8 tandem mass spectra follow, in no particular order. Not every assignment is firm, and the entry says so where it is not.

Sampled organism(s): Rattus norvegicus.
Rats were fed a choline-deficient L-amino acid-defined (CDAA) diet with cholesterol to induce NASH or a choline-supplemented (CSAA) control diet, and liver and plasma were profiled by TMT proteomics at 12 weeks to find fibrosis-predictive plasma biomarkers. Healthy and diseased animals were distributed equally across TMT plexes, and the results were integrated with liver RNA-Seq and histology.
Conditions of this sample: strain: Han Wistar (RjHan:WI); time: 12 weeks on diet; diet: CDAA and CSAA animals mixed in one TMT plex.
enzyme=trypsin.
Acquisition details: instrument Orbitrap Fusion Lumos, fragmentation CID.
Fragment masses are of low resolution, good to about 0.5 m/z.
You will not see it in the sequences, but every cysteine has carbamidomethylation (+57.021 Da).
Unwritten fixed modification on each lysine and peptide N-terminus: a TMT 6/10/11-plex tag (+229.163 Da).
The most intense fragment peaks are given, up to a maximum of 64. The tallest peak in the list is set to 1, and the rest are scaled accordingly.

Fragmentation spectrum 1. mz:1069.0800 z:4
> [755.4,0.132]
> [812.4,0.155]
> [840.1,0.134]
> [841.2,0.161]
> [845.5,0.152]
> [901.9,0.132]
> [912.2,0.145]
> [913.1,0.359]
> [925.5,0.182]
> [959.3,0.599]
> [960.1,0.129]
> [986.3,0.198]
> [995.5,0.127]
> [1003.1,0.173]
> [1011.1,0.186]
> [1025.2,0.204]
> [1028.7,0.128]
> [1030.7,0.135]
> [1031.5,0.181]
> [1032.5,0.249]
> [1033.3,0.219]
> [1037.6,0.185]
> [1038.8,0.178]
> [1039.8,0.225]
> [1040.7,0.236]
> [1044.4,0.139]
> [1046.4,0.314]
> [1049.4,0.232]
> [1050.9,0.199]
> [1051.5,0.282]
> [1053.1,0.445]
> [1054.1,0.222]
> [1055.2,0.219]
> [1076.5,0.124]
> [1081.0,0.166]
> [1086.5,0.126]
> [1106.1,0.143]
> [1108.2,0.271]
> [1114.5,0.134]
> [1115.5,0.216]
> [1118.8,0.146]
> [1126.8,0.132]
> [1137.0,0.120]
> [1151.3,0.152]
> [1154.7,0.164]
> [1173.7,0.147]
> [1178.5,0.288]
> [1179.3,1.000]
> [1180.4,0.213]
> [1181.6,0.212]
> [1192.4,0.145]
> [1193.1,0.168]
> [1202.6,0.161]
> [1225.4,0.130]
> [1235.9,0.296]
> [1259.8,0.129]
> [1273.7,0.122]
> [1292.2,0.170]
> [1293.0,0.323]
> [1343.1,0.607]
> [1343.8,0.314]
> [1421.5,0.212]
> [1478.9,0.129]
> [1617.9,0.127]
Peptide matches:
1. VAGAGAVGLGGDYDGVTNLPVGLEDVSKYPDLIAELLR picked at isotope +1 0.30
2. VAGAGAVGLGGDYDGVTN(deam)LPVGLEDVSKYPDLIAELLR 0.25
3. something unlisted 0.45
Either deamidation, or the instrument picked a heavier isotope.
Precursor neutral mass: 4272.291 Da (M+1 peak)
Annotation for the first candidate: 1343.1 is y_22++, 959.3 is b_19++, 1178.5 is y_19++, 1039.8 is y_9+ or b_11+, 925.5 is b_9+, 1292.2 is y_21++, 1154.7 is b_12+, 1202.6 is y_10+, 812.4 is b_8+, 755.4 is b_7+

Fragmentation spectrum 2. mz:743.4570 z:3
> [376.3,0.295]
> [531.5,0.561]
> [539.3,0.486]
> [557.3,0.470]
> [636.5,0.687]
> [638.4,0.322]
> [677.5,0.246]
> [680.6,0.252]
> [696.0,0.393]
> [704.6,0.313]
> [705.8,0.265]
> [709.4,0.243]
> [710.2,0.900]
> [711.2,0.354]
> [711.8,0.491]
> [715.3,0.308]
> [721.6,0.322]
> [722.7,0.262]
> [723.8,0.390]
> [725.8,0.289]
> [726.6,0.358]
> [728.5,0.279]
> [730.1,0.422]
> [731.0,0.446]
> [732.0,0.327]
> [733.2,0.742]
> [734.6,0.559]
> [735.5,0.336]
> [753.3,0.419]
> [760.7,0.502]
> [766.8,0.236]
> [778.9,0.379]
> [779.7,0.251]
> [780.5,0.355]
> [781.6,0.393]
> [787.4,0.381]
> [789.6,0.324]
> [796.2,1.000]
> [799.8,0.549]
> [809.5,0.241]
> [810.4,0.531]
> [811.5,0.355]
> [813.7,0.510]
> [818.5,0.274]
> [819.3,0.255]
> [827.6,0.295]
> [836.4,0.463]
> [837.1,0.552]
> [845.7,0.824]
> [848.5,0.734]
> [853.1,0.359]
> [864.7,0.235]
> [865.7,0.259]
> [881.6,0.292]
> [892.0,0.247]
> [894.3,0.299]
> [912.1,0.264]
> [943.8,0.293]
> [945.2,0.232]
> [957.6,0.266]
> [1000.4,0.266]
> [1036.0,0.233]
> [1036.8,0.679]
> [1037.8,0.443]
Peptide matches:
1. LVDKFPLFTAVYK 0.99
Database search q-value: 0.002
Protein match: Glycerol-3-phosphate dehydrogenase [NAD(+)], cytoplasmic (Gpd1, O35077)
Precursor neutral mass: 2227.349 Da
Annotation: 796.2 is b_10++, 710.2 is b_8++, 845.7 is b_11++, 636.5 is b_7++, 531.5 is b_5++, 810.4 is y_5+, 760.7 is b_9++, 539.3 is y_2+, 557.3 is b_3+, 811.5 is y_5+ isotope, 638.4 is y_3+, 894.3 is y_11++, 827.6 is y_10-H2O++, 376.3 is y_1+, 943.8 is y_12++, 957.6 is y_6+, 709.4 is y_4+

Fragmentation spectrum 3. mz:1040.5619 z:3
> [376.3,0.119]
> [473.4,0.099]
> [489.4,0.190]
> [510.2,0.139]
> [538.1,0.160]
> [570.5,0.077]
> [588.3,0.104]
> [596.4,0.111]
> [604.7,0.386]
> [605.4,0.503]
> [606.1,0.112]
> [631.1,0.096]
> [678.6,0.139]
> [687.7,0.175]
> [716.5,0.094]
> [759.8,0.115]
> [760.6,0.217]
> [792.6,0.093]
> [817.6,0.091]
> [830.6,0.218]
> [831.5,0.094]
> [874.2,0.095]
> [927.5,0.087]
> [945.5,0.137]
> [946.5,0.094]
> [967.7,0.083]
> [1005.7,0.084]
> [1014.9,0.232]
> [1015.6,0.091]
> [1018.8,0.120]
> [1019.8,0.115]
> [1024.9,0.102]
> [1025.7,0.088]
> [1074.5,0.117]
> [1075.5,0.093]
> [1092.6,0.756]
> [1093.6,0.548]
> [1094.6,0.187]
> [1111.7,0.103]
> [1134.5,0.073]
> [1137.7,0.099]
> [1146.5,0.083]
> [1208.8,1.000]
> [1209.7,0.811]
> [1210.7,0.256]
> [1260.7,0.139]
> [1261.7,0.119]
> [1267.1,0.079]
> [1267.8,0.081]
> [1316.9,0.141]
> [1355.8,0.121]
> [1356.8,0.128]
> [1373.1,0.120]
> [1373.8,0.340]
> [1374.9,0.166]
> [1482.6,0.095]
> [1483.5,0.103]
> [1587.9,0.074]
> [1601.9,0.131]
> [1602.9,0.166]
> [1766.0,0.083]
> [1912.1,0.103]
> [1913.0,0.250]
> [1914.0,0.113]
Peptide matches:
1. LQVCNTFPAIIDYFPGSHNQVLK 0.99
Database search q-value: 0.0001
Protein match: Cytochrome P450 2C11 (Cyp2c11, P08683)
Precursor neutral mass: 3118.664 Da
Annotation: 1208.8 is y_9+, 1209.7 is y_9+ isotope, 1092.6 is b_7+, 1093.6 is b_7+ isotope, 604.7 is y_9++, 1373.8 is b_10+, 1913.0 is y_15-H2O+, 1014.9 is y_16++, 830.6 is y_5+, 489.4 is y_2+, 1374.9 is b_10+ isotope, 1260.7 is b_9+, 678.6 is y_10++, 945.5 is b_6+, 1601.9 is b_12+, 1356.8 is b_10-NH3+, 1355.8 is y_10+, 1373.1 is b_22++, 1261.7 is b_9+ isotope, 376.3 is y_1+, 1074.5 is b_7-H2O+, 759.8 is y_11++ or y_18+++, 1914.0 is y_15-H2O+ isotope, 588.3 is y_3+, 1111.7 is y_8+, 1912.1 is b_14+, 473.4 is b_6++, 874.2 is y_13++ or b_13-H2O++, 946.5 is b_6+ isotope, 716.5 is y_4+, 831.5 is y_5+ isotope, 792.6 is b_12-H2O++, 817.6 is y_12++, 927.5 is b_6-H2O+, 967.7 is y_6+

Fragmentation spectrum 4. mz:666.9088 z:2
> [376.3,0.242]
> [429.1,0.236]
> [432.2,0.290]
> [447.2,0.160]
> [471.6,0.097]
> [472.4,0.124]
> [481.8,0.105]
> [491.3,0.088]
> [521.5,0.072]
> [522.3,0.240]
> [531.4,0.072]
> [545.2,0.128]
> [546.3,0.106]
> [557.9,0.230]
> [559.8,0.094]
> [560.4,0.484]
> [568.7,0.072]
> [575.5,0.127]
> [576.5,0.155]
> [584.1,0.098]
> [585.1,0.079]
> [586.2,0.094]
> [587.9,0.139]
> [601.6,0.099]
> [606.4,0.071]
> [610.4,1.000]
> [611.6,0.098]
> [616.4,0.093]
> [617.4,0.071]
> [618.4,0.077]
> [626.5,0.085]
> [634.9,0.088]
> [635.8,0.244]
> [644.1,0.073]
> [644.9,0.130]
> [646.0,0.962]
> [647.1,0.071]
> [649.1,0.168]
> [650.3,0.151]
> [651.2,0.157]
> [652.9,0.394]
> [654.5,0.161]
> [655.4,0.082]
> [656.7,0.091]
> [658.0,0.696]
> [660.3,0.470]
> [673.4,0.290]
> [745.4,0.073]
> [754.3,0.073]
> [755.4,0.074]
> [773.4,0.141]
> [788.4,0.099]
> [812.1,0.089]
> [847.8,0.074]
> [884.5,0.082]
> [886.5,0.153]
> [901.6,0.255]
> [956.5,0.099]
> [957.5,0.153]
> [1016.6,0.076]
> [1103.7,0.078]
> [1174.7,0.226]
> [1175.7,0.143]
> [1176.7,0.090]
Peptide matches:
1. SDLDILAK 0.99
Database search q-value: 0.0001
Protein match: Ornithine transcarbamylase, mitochondrial (Otc, P00481)
Precursor neutral mass: 1331.803 Da
Annotation: 658.0 is parent-H2O++, 560.4 is y_3+, 660.3 is b_4+, 673.4 is y_4+, 432.2 is b_2+, 901.6 is y_6+, 376.3 is y_1+, 447.2 is y_2+, 886.5 is b_6+, 957.5 is b_7+, 773.4 is b_5+, 545.2 is b_3+, 788.4 is y_5+, 1016.6 is y_7+, 755.4 is b_5-H2O+, 745.4 is a_5+

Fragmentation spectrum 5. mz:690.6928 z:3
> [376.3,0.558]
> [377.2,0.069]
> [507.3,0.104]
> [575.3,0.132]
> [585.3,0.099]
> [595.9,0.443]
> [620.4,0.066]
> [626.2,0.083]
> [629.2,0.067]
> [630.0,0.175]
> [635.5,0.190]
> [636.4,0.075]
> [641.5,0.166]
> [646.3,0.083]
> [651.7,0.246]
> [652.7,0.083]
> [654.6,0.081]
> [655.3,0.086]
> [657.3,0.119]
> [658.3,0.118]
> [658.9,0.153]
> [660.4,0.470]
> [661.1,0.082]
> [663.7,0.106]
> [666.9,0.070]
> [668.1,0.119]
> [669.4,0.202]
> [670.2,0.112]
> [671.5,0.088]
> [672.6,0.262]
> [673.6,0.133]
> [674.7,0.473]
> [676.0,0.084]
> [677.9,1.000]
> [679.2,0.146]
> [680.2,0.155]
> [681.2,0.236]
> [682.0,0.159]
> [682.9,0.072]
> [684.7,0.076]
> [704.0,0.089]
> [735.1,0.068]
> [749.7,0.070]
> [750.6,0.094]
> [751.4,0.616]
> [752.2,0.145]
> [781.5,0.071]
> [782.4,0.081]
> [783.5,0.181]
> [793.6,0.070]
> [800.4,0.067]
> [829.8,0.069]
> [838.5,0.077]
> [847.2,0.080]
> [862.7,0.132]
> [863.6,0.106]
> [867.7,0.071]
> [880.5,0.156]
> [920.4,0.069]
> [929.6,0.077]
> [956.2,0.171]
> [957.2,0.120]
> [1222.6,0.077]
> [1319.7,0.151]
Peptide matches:
1. QVQSQENFEPFMK 0.99
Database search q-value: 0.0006
Protein match: Fatty acid-binding protein, liver (Fabp1, P02692)
Precursor neutral mass: 2069.057 Da
Annotation: 751.4 is y_4+, 376.3 is y_1+, 660.4 is b_9++, 595.9 is b_8++, 783.5 is b_5-NH3+, 880.5 is y_5+, 1319.7 is b_9+, 752.2 is y_4+ isotope, 507.3 is y_2+, 585.3 is b_3+, 782.4 is b_11++ or b_5-H2O+, 929.6 is b_6+, 684.7 is parent-H2O+++, 377.2 is y_1+ isotope, 800.4 is b_5+

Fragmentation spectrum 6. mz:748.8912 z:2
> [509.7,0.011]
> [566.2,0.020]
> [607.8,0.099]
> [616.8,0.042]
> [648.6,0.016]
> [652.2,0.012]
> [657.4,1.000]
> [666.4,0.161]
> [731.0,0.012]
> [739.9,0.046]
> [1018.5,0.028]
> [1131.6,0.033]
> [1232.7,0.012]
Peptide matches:
1. NASTDNSVITVF 0.90
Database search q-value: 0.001
Precursor neutral mass: 1495.768 Da
Annotation: 739.9 is parent-H2O++, 1131.6 is b_9+, 1018.5 is b_8+, 1232.7 is b_10+

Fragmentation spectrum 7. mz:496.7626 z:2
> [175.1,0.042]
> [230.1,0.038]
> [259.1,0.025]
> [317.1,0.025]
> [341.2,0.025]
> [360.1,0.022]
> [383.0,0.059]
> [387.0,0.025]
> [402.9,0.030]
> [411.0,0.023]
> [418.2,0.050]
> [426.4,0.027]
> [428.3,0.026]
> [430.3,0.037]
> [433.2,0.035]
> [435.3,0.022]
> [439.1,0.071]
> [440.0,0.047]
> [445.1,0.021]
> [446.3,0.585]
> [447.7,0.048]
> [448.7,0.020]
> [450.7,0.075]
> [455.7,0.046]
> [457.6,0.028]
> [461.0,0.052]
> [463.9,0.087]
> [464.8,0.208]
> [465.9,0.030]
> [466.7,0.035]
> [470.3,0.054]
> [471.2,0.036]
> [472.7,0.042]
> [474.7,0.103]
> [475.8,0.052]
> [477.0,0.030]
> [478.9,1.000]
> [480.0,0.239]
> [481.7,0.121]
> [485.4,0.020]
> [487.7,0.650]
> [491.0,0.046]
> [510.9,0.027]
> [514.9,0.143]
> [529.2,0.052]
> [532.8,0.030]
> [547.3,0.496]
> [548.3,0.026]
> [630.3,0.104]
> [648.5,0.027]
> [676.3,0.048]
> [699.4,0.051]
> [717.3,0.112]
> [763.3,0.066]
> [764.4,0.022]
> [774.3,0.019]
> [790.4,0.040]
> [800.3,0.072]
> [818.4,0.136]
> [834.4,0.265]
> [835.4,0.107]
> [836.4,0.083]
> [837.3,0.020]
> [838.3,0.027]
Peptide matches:
1. SEPSSTR 0.99
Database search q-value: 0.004
Protein match: Carbamoyl-phosphate synthase [ammonia], mitochondrial (Cps1, P07756)
Precursor neutral mass: 991.511 Da
Annotation: 487.7 is parent-H2O++, 446.3 is b_2+, 547.3 is y_5+, 818.4 is b_6+, 717.3 is b_5+, 630.3 is b_4+, 529.2 is y_5-H2O+, 699.4 is b_5-H2O+, 418.2 is a_2+, 676.3 is y_6+, 175.1 is y_1+, 790.4 is a_6+, 433.2 is y_4-NH3+, 548.3 is y_5+ isotope, 428.3 is b_2-H2O+, 317.1 is b_1+, 259.1 is y_2-NH3+

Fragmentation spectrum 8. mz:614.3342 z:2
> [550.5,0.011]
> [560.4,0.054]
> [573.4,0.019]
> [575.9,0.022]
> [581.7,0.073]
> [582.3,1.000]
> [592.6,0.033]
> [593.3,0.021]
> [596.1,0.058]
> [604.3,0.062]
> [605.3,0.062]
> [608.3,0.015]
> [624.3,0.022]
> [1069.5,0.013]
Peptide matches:
1. STADM(ox)TK 0.35
2. something unlisted 0.65
Precursor neutral mass: 1226.654 Da
Annotation: 605.3 is parent-H2O++, 604.3 is b_4+, 624.3 is y_3+